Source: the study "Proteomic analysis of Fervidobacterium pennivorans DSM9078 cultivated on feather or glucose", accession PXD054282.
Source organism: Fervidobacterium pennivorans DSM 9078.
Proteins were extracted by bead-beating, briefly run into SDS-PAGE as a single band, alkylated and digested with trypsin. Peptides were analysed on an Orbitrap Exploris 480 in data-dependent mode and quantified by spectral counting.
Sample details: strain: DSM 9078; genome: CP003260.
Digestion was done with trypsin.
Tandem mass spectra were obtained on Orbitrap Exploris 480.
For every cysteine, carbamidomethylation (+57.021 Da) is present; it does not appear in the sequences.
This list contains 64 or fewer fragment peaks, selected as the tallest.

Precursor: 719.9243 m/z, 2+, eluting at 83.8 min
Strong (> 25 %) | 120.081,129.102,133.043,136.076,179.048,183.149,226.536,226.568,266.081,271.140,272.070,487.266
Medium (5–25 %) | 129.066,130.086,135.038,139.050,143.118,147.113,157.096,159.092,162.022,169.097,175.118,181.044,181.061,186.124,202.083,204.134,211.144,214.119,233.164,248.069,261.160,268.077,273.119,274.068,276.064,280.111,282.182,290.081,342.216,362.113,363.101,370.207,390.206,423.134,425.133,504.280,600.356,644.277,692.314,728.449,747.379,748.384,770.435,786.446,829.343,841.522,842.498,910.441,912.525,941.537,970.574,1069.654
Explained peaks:
m/z 147.113: y1+
m/z 204.134: y2+
m/z 390.206: y3+
m/z 487.266: y4+
m/z 600.356: y5+
m/z 728.449: y6+
m/z 841.522: y7+
m/z 970.574: y8+
m/z 1069.654: y9+
m/z 157.096: b2+
m/z 271.140: b3+
m/z 370.207: b4+
m/z 130.086: y1-NH3+
m/z 186.124: y2-H2O+
m/z 129.102: a2+
m/z 342.216: a4+
m/z 159.092: imm(W)
Ranked matches:
1. GVNVVEIKLPWGK: secure
Modifications: none
Chemical formula: C68H111N17O17
Calculated monoisotopic mass: 1437.8344 Da
Protein: Serine-pyruvate aminotransferase/archaeal aspartate aminotransferase (Ferpe_0342, H9UAE0)
Location: 101-113
Precursor neutral mass: 1437.834 Da
Cleavage: one end was not made by the enzyme
Residues whose order the peaks leave open: G1-V2